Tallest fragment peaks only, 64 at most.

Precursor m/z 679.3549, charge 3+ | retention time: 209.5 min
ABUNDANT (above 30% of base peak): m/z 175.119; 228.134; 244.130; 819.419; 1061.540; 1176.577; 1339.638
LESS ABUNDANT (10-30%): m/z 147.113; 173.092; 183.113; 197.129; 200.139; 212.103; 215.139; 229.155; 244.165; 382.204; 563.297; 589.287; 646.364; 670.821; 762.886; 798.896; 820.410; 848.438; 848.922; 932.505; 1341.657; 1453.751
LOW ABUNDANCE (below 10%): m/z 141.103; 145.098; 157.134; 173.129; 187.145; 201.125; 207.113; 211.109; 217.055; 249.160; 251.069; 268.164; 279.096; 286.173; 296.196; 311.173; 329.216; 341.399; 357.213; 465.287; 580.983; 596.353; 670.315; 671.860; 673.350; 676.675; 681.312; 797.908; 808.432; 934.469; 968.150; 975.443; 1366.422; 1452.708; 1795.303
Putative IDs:
#1 INITAAIYDEIQQEMKR - 0.99
PTMs: none | Chemical formula: C88H146N24O29S | Monoisotopic mass: 2035.0408 Da | Protein match: DNA-binding protein SATB2 (SATB2, Q9UPW6) | Position in protein: 481-497 | Protein's organism: Homo sapiens | Precursor neutral mass: 2035.043 Da | Stretches of unproven order: I1-N2, E14-K16
Fragment assignments:
175.12 y1
563.30 y4
819.42 y6
932.51 y7
1061.54 y8
1176.58 y9
1339.64 y10
670.32 y10++
1452.71 y11
797.91 y13++
848.44 y14++
228.13 b2
211.11 b2-NH3
200.14 a2
673.35 prec-H2O+++
145.10 int TA-CO
173.09 int TA
187.15 int IT-CO
197.13 int IT-H2O
215.14 int IT
244.13 int TAA
279.10 int YD
357.21 int ITAA
670.82 y10++ iso1

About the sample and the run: Source organism: Homo sapiens. Sample details: material: colon mucosa biopsy; clinical group: rheumatoid arthritis, gastrointestinal healthy; method: label-free LC-MS/MS, Q Exactive Plus, positive DDA. MS/MS fragmentation: HCD.